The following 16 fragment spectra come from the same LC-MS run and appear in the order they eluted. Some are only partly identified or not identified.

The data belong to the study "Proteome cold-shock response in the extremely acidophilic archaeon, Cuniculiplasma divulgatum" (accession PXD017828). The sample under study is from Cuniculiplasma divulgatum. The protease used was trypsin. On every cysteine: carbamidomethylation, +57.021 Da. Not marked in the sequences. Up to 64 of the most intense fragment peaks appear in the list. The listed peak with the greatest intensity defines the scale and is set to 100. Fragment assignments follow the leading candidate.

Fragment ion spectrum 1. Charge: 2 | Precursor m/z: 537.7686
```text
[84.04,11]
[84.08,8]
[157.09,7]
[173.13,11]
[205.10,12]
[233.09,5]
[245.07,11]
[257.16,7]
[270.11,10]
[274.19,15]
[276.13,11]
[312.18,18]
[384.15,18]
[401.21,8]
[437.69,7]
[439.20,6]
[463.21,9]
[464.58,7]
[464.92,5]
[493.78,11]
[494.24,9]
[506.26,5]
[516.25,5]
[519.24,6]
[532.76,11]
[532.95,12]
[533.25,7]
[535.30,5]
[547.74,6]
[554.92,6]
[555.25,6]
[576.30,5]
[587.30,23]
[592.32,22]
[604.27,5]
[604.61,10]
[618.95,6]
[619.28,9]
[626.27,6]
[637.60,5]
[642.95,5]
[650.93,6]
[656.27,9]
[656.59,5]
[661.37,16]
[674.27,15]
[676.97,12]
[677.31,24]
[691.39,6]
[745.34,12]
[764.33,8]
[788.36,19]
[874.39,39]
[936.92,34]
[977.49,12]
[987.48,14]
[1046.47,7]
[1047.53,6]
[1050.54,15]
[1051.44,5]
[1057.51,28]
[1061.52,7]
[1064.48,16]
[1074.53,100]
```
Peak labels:
274.19,y2 +VR
535.30,y4 +FN
592.32,y5 +G
691.39,y6 +V
977.49,y9 +GDN
270.11,b3 +PGD
384.15,b4 +N
257.16,y2-NH3
1074.53,precursor
Candidates:
* PGDNVGFNVR, probability 0.90

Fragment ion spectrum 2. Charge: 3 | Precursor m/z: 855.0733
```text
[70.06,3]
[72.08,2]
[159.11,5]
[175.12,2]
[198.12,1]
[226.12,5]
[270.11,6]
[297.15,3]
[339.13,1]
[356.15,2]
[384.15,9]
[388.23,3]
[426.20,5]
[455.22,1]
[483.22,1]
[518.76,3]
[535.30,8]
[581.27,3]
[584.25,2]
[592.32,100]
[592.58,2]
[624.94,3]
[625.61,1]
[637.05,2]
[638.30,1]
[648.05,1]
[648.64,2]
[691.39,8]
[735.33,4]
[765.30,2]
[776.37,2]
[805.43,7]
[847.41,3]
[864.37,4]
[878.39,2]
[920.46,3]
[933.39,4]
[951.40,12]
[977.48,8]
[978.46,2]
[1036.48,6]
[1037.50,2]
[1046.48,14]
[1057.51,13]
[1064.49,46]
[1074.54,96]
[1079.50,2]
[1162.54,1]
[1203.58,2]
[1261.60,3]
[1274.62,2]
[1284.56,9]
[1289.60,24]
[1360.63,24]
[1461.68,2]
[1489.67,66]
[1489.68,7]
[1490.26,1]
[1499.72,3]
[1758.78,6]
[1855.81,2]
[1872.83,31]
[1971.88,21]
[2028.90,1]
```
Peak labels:
175.12,y1 +R
388.23,y3 +NV
535.30,y4 +F
592.32,y5 +G
691.39,y6 +V
805.43,y7 +N
920.46,y8 +D
977.48,y9 +G
1074.54,y10 +P
1203.58,y11 +E
1274.62,y12 +A
1499.72,y14 +PQ
584.25,b5
864.37,b7 +HE(+14.02)
951.40,b8 +S
1064.49,b9 +L
581.27,b10^2 +P
1289.60,b11 +Q
1360.63,b12 +A
1489.67,b13 +E
1758.78,b16 +PGD
1872.83,b17 +N
1971.88,b18 +V
2028.90,b19 +G
1057.51,y10-NH3
933.39,b8-H2O
1046.48,b9-H2O
1855.81,b17-NH3
1079.50,b20-H2O^2
159.11,a2
1036.48,a9
1261.60,a11
1461.68,a13
297.15,internal PQA
384.15,internal PGDN
426.20,internal PQAE
483.22,internal PGDNV
Candidates:
* SVEMHHE(+14.02)SLPQAEPGDNVGFNVR, probability 0.35
* SVE(+14.02)MHHESLPQAEPGDNVGFNVR, probability 0.35
* other, probability 0.30
The peaks do not settle the modification site.

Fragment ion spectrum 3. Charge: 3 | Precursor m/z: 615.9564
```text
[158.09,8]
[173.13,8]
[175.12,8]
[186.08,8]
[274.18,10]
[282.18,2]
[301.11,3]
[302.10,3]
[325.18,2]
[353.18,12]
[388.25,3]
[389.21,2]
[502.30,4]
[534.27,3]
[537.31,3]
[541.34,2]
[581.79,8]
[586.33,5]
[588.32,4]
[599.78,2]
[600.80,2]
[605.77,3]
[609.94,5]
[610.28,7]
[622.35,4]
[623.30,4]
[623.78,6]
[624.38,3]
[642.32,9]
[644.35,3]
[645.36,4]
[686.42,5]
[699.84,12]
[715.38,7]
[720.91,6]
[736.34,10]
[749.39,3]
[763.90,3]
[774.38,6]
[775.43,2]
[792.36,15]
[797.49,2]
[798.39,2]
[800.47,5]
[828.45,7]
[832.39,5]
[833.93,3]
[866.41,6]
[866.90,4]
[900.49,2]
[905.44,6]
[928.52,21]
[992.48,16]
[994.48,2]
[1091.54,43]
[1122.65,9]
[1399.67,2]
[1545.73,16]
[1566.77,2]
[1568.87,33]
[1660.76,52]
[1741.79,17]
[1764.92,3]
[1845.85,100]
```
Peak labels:
388.25,y3 +LQK
624.38,y5 +HV
642.32,y11^2
699.84,y12^2 +D
1545.73,y13 +F
1660.76,y14 +D
866.41,y15^2 +A
186.08,b2 +NA
301.11,b3 +D
158.09,a2
609.94,precursor-H2O^3
610.28,precursor-NH3^3
1845.85,precursor
302.10,internal GDE
Candidates:
* NADFDGDEMNLHVLQK, probability 0.60
* other, probability 0.40

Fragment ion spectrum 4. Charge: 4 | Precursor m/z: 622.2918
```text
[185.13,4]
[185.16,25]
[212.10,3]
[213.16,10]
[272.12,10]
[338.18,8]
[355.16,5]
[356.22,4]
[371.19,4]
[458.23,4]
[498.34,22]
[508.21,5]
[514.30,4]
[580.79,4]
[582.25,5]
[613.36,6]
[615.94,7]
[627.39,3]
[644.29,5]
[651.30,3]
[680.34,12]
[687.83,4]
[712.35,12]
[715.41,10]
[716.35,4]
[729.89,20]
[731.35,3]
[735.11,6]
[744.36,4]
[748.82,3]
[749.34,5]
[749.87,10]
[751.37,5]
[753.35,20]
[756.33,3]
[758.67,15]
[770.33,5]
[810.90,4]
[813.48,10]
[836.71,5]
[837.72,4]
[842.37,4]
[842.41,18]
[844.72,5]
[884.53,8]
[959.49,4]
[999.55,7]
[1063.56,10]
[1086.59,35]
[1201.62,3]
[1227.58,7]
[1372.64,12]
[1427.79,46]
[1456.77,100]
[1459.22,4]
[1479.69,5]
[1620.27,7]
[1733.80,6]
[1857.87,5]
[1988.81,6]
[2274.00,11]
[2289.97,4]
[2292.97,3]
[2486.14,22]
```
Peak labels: nothing assigned
Candidates: not identified

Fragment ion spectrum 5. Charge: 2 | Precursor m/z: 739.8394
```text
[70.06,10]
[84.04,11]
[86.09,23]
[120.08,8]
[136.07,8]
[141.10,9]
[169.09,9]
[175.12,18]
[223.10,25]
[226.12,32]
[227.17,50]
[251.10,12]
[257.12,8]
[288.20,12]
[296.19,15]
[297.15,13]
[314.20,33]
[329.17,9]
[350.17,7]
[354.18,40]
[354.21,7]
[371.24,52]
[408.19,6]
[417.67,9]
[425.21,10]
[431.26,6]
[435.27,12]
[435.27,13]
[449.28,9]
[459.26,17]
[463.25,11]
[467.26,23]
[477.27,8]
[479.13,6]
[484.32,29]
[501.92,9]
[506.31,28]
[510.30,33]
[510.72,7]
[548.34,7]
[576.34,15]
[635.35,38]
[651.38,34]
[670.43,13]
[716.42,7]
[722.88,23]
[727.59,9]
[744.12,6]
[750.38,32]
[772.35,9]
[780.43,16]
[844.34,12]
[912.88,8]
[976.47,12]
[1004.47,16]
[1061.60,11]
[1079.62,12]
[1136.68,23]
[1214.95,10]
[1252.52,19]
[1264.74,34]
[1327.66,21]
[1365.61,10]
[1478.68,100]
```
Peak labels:
175.12,y1 +R
288.20,y2 +I
435.27,y3 +F
506.31,y4 +A
635.35,y5 +E
750.38,y6 +D
1252.52,y10
1365.61,y11 +L
227.17,b2 +LL
314.20,b3 +S
477.27,b4 +Y
576.34,b5 +V
844.34,b7 +D(+37.95)D
296.19,b3-H2O
459.26,b4-H2O
449.28,a4
548.34,a5
1478.68,precursor
350.17,internal SYV
463.25,internal LSYV
Candidates:
* LLSYVDDEAFIR plus a calcium ion in place of two protons (+37.947 Da), site not determined, probability 0.90

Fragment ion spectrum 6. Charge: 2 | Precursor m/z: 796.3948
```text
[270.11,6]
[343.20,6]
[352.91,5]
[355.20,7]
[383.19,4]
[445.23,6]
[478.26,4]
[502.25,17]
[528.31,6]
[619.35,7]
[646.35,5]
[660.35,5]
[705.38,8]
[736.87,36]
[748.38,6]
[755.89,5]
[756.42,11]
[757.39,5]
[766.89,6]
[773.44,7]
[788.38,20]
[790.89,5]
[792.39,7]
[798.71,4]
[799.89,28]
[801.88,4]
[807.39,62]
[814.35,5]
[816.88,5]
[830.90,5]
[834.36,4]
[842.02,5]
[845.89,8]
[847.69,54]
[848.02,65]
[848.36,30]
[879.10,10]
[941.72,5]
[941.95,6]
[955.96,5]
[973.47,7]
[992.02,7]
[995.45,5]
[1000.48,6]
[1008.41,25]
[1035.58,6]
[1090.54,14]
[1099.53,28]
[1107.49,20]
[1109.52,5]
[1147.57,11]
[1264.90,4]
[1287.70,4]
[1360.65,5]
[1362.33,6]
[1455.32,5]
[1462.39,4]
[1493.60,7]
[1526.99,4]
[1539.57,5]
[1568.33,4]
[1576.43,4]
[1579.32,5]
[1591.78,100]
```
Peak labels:
445.23,y4
502.25,y5 +G
343.20,b4
619.35,b6 +YI
748.38,b7 +E
1090.54,b11
1147.57,b12 +G
1591.78,precursor
Candidates:
* ATIGYIEGDGIGPDIT, probability 0.85
* other, probability 0.15

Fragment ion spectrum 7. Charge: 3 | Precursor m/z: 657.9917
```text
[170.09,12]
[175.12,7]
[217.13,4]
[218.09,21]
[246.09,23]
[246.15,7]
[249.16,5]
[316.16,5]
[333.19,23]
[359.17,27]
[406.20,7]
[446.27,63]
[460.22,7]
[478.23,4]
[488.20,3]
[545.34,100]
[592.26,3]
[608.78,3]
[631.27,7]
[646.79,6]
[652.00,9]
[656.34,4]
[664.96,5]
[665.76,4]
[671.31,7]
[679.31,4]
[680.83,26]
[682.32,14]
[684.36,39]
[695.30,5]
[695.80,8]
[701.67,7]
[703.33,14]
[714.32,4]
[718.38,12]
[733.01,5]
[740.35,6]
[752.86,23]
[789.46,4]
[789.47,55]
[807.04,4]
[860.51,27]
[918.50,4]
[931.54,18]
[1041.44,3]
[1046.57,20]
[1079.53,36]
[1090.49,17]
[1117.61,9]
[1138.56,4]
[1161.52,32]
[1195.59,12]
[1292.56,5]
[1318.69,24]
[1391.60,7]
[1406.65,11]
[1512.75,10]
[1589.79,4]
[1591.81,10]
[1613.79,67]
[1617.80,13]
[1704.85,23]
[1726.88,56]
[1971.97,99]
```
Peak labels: nothing assigned
Candidates: no reliable match

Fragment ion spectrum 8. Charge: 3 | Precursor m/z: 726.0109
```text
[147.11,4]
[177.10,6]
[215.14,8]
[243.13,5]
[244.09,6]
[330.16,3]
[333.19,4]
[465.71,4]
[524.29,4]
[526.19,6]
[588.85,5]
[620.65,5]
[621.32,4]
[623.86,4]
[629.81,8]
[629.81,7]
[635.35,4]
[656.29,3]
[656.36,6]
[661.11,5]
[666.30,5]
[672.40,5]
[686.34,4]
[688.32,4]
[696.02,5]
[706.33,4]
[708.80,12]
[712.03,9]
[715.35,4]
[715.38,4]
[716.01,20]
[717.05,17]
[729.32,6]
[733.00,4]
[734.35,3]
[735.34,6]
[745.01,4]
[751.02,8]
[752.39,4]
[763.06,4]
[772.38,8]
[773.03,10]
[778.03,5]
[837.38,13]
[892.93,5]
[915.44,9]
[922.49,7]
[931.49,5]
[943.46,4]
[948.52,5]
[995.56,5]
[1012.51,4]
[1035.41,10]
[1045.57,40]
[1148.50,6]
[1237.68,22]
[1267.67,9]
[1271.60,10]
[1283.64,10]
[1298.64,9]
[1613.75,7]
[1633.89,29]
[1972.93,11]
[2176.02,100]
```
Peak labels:
931.49,y8
1613.75,y14
735.34,b8
1035.41,b10 +YD(+21.98)
1148.50,b11 +I
177.10,a2
2176.02,precursor
Candidates:
* GFSTGIGDYDIPENAISEIR + a sodium ion in place of a proton (+21.982 Da) (site open), probability 0.40
* other, probability 0.60

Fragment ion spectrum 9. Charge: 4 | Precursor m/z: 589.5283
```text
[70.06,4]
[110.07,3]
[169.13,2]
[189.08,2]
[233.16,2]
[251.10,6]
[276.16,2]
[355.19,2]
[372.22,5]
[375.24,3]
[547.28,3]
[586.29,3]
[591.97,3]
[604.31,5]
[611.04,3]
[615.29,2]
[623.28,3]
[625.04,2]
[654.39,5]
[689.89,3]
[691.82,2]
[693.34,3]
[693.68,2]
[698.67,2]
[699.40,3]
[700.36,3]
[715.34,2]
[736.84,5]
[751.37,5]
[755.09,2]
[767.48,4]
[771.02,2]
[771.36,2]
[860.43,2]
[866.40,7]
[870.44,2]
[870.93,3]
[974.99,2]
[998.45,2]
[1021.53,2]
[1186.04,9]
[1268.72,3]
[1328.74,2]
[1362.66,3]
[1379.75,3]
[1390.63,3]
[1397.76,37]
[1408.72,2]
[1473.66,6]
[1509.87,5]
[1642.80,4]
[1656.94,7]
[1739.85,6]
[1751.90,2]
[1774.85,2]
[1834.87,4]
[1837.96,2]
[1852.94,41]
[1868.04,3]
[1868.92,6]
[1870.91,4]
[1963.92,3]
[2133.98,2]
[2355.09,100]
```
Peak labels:
276.16,y2 +TR
375.24,y3 +V
547.28,y5 +GD
604.31,y6 +G
751.37,y7 +F
866.40,y8 +D
736.84,y14^2
998.45,b8
1390.63,b12
586.29,y6-H2O
2355.09,precursor
Candidates:
* DYLINLIDTPGHVDFGGDVTR with a calcium ion in place of two protons (+37.947 Da); the site is not settled, probability 0.40
* other, probability 0.60

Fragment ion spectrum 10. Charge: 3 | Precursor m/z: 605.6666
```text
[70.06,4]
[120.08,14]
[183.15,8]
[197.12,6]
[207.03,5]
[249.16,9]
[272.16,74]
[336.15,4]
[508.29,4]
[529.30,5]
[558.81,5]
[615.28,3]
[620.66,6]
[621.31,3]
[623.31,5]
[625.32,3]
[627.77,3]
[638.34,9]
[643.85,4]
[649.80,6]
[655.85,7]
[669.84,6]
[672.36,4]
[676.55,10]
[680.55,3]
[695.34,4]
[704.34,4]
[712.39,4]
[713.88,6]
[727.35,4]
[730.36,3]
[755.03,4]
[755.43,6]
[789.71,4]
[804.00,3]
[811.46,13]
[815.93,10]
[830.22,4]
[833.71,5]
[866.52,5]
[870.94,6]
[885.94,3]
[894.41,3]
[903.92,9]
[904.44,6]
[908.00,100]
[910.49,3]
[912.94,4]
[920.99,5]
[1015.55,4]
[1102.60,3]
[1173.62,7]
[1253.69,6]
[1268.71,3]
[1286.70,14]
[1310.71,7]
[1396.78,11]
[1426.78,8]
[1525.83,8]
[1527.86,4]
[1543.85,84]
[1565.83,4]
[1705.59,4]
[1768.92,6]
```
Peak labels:
272.16,y3 +PVG
529.30,y6 +GTV
1015.55,b9
1173.62,b11 +TG
1286.70,b12 +I
1543.85,b15 +GTV
1525.83,b15-H2O
183.15,a2
908.00,precursor^2
Candidates:
* LPVQDVYSITGIGTVPVG, probability 0.60
* other, probability 0.40

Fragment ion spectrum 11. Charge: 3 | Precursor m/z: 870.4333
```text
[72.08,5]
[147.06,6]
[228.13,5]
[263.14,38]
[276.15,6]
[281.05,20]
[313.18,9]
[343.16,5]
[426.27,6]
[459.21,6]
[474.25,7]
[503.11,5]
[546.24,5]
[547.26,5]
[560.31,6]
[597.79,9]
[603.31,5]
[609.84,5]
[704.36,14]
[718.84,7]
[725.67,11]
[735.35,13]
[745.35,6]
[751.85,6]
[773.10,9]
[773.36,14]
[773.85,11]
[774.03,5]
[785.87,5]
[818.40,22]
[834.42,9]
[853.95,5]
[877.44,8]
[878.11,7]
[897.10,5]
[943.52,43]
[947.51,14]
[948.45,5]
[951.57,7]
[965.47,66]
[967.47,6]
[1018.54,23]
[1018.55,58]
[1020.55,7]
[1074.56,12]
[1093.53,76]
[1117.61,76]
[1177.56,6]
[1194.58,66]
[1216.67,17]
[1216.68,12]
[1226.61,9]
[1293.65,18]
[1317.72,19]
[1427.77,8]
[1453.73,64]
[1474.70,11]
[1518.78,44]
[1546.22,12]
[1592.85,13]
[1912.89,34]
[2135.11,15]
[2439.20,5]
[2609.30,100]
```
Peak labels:
943.52,y8
1074.56,y9 +M
2439.20,y22
343.16,b4
2609.30,precursor
Candidates:
* AVDGCIIVVDSVEGVMPQTETVIR with a sodium ion in place of a proton (+21.982 Da); the site is not settled, probability 0.40
* other, probability 0.60

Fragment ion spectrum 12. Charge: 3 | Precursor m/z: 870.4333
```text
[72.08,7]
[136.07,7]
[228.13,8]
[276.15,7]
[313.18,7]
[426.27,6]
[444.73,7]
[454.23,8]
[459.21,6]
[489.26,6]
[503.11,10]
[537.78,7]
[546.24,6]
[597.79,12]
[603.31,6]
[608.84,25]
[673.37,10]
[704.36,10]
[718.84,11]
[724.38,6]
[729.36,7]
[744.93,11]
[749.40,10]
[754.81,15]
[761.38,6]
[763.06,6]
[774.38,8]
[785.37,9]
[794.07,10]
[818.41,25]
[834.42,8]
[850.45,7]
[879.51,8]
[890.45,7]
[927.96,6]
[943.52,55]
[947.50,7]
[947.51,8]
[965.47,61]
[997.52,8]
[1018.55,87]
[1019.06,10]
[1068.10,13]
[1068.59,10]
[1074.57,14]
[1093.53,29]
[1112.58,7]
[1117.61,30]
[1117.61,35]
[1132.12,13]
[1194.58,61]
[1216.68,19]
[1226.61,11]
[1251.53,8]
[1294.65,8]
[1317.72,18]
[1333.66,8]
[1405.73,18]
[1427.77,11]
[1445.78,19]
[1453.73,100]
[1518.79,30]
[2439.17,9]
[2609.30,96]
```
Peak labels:
943.52,y8
1074.57,y9 +M
537.78,y9^2
997.52,y18^2
729.36,b7
2609.30,precursor
Candidates:
* AVDGCIIVVDSVEGVMPQTETVIR with a sodium ion in place of a proton (+21.982 Da); the site is not settled, probability 0.40
* other, probability 0.60

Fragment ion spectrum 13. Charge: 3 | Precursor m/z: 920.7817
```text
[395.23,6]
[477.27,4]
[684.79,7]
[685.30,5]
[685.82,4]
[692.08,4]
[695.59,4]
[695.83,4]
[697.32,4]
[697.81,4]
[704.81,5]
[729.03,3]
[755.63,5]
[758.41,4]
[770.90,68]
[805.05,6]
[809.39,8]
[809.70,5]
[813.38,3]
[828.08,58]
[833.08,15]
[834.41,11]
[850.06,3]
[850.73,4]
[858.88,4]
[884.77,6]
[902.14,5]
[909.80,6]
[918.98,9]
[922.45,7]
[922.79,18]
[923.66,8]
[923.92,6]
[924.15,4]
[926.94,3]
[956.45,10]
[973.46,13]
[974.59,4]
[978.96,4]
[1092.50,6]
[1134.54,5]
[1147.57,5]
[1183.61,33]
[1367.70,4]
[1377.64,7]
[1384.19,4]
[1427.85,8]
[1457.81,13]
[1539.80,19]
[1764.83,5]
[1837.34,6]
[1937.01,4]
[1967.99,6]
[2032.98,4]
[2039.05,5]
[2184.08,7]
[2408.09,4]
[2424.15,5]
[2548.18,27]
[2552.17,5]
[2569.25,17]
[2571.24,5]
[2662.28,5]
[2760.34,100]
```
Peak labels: nothing assigned
Candidates: unassigned

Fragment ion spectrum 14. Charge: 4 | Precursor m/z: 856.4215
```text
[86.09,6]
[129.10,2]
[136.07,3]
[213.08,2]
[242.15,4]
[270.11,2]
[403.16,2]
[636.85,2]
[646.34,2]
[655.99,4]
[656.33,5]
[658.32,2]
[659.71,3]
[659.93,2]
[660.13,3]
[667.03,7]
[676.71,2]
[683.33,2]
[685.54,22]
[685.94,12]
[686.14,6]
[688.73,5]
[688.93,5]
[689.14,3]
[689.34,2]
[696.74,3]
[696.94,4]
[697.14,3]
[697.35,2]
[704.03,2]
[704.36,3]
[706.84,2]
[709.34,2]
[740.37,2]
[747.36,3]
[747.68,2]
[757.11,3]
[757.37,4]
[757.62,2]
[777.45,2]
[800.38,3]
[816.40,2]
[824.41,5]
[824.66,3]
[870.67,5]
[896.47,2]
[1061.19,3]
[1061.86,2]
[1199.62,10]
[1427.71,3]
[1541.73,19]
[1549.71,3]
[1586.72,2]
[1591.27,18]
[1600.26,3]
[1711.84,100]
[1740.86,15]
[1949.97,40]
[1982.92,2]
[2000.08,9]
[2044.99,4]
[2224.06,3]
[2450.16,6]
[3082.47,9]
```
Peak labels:
1199.62,y10
816.40,y14^2
3082.47,y27
1541.73,y27^2
1591.27,y28^2 +V
1061.19,y28^3
824.41,y29^4 +I
242.15,b3 +GAI
2224.06,b21
697.35,y12-H2O^2
1711.84,precursor^2
136.07,Y immonium
824.66,y29^4+i
Candidates:
* GAIVGPDISQLNFIVTQYGPDPLEKPEETKE with a calcium ion in place of two protons (+37.947 Da) (unlocalised), probability 0.25
* other, probability 0.75

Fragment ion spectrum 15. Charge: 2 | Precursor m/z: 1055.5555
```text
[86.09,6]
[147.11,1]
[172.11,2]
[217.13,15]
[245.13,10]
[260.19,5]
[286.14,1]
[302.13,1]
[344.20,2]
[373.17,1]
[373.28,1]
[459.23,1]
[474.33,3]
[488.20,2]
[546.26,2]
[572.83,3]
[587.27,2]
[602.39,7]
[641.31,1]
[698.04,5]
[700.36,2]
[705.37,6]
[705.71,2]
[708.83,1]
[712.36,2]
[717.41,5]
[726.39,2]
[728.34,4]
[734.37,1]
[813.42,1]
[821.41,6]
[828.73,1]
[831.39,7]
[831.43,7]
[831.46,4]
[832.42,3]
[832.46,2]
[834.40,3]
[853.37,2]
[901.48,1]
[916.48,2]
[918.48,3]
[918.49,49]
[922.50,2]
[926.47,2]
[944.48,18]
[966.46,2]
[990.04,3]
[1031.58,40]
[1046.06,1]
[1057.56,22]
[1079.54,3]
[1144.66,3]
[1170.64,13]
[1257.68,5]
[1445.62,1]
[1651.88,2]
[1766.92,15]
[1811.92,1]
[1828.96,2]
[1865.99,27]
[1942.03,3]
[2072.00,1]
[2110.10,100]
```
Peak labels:
260.19,y2 +LK
373.28,y3 +I
474.33,y4 +T
602.39,y6 +GA
717.41,y7 +D
831.46,y8 +N
918.49,y9 +S
1031.58,y10 +I
1144.66,y11 +I
572.83,y11^2
726.39,y14^2 +GD(+21.98)I
1651.88,y16 +SI
1766.92,y17 +D
1865.99,y18 +V
990.04,y19^2 +L
245.13,b2 +ML
344.20,b3 +V
459.23,b4 +D
546.26,b5 +S
853.37,b8 +IGD(+21.98)
966.46,b9 +I
1079.54,b10 +I
901.48,y9-NH3
217.13,a2
2110.10,precursor
302.13,internal VDS
373.17,internal DSIG
Candidates:
* MLVDSIGDIIISNDGATILK with a sodium ion in place of a proton (+21.982 Da) (unlocalised), probability 0.90

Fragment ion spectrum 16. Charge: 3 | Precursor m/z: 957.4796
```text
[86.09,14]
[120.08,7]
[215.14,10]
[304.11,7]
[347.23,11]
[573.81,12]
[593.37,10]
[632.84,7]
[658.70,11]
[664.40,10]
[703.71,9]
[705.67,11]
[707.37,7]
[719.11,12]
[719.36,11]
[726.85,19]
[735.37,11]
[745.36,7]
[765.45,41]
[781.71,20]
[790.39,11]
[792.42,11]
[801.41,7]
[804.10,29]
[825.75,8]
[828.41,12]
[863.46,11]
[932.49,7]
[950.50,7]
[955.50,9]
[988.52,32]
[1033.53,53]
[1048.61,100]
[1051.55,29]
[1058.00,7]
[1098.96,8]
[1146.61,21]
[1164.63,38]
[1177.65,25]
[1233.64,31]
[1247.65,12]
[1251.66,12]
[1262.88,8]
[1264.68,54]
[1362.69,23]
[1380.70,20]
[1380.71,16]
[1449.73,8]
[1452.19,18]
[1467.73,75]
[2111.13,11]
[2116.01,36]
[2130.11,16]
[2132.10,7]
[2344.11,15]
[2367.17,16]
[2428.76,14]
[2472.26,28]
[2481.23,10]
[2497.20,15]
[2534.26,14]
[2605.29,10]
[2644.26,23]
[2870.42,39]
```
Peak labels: nothing assigned
Candidates: no confident match